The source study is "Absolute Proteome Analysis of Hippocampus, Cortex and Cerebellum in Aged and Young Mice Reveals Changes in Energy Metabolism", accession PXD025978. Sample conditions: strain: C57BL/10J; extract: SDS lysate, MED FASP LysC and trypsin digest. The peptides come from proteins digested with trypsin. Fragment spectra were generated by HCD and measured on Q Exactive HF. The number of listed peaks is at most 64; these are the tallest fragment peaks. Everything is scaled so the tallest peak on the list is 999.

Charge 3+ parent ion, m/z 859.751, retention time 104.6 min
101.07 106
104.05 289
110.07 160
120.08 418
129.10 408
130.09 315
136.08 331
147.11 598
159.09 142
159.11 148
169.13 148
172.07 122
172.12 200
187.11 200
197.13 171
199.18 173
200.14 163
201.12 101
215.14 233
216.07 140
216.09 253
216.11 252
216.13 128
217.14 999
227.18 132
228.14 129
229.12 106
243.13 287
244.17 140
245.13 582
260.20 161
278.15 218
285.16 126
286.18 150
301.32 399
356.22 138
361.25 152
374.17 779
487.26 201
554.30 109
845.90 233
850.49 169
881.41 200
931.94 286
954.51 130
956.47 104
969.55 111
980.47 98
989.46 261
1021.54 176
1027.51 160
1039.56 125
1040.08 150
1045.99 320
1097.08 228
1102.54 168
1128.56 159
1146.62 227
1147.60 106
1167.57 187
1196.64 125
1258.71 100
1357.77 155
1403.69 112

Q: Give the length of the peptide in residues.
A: Residue count: 22.

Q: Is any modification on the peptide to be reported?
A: None.

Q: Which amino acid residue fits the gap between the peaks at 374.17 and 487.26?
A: The match is leucine or isoleucine (L/I): gap 113.09, residue mass 113.08.

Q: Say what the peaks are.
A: y1 +K (147.11) | y2 +M (278.15) | y4 +LY (554.30) | y7 +MRD (956.47) | y8 +A (1027.51) | y9 +T (1128.56) | y11 +QF (1403.69) | y14^2 +GTE (845.90) | y15^2 +A (881.41) | y16^2 +T (931.94) | y17^2 +D (989.46) | y18^2 +L (1045.99) | y19^2 +I (1102.54) | b2 +ML (245.13) | b3 +E (374.17) | b4 +I (487.26) | y1-18 (129.10) | y1-17 (130.09) | a2 (217.14) | int IL-28 (199.18) | int LD-28 (201.12) | int LE-28 (215.14) | int IL (227.18) | int LD (229.12) | int LE (243.13) | int LEI (356.22) | immonium Q (101.07) | immonium M (104.05) | immonium F (120.08) | immonium Y (136.08)

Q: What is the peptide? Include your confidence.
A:
  MLEILDTAGTEQFTAMRDLYMK, 99%